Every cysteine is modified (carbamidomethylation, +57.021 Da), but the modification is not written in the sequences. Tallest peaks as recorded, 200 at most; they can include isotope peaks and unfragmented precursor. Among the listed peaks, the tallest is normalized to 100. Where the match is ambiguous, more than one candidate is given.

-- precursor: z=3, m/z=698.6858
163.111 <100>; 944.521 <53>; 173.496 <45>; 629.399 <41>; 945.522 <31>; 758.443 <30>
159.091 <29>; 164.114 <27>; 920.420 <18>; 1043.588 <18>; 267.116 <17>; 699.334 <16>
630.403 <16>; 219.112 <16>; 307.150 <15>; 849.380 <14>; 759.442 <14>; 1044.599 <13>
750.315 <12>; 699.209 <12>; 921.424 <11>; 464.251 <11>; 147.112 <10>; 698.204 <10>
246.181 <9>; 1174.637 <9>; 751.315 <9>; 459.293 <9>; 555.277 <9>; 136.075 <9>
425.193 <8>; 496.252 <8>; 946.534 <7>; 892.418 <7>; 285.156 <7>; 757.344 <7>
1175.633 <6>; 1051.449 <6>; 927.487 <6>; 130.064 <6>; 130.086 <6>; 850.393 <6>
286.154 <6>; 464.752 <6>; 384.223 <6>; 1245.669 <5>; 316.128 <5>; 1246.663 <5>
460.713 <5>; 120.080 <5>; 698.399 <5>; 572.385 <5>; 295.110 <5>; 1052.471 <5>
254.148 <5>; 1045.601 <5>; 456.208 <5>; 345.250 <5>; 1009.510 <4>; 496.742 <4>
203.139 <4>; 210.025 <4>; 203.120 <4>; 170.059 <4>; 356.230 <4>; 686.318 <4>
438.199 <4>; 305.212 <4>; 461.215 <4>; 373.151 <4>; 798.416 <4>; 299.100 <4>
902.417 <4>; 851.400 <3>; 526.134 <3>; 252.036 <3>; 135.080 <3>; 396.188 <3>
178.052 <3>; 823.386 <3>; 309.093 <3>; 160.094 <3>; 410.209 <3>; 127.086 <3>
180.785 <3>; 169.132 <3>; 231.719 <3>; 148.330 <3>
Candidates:
  YMN(deam)SGPVVAMVWEGLNVVK (90%)
Formula: C95H148N22O27S2
Theoretical neutral mass: 2093.0326 Da
Measured neutral mass: 2093.036 Da
Explained peaks: y1-NH3 (130.09), immonium Y (136.08), y1 (147.11), immonium W (159.09), immonium W 13C (160.09), y2 (246.18), GPV internal (254.15), a2 (267.12), GLN internal (285.16), VW internal (286.15), b2 (295.11), WE internal (316.13), y3 (345.25), WEG internal (373.15), GLNV internal (384.22), y4 (459.29), y8-NH3 2+ (464.25), y8-NH3 2+ 13C (464.75), y5 (572.39), y6 (629.40), y6 13C (630.40), b7 (750.32), b7 13C (751.32), y7 (758.44), y7 13C (759.44), b8 (849.38), a9 (892.42), b9-H2O (902.42), b9 (920.42), b9 13C (921.42), y8-NH3 (927.49), y8 (944.52), y8 13C (945.52), y9 (1043.59), y9 13C (1044.60), y9 13C2 (1045.60), b10 (1051.45), y10 (1174.64), y10 13C (1175.63), y11 (1245.67), y11 13C (1246.66)

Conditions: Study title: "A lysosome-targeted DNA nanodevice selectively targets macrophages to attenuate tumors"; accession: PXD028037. Sample source (organism): Mus musculus. Proteins were proteolysed with trypsin. Instrument: Orbitrap Fusion Lumos; fragmentation: HCD.